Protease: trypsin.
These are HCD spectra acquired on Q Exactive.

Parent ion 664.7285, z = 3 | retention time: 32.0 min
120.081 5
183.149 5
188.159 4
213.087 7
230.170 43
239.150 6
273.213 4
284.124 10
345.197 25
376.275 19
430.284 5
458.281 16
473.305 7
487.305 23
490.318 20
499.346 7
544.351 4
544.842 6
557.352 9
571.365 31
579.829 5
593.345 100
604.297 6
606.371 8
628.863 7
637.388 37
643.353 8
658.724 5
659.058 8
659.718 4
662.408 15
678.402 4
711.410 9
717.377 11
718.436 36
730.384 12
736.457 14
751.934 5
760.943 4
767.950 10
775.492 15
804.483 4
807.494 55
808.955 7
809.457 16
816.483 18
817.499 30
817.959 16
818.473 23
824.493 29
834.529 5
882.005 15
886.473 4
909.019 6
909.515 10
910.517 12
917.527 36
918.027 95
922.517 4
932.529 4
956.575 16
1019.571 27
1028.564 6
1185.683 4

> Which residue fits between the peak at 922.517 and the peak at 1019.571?
Gap: 97.054 | Match: proline (P) | Residue mass: 97.053

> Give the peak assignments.
y1 +K[TMT6plex] (376.28); y2 +N (490.32); y3 +F (637.39); y4 +V (736.46); y5 +A (807.49); y6 +D (922.52); y7 +P (1019.57); y10(2+) +FVR (711.41); y11(2+) +L (767.95); y12(2+) +L (824.49); b1 +[TMT6plex]-D (345.20); b2 +L (458.28); b3 +L (571.37); b4 +F (718.44); b5 +V (817.50); b6(2+) +R (487.31); b8 +PD (1185.68); b8(2+) (593.35); b9(2+) +A (628.86); b10(2+) +V (678.40); b11(2+) +F (751.93); b12(2+) +N (808.96); y8-NH3(2+) (579.83); b6-NH3 (956.58); a2 (430.28); precursor-H2O(3+) (658.72); precursor-NH3(3+) (659.06); int(PD) (213.09); int(PDA) (284.12); immonium F (120.08); whole tag (230.17)

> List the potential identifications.
[TMT6plex]-DLLFVRPDAVFNK[TMT6plex] (very strong, 99%)

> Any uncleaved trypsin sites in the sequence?
Missed sites: 0.

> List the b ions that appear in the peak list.
b1, b2, b3, b4, b5, b6, b8, b9, b10, b11 and b12.

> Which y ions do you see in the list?
y1, y2, y3, y4, y5, y6, y7, y10, y11 and y12.

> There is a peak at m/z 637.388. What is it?
The signal at m/z 637.388 corresponds to y3, namely the last 3 residues (FNK), charge 1+.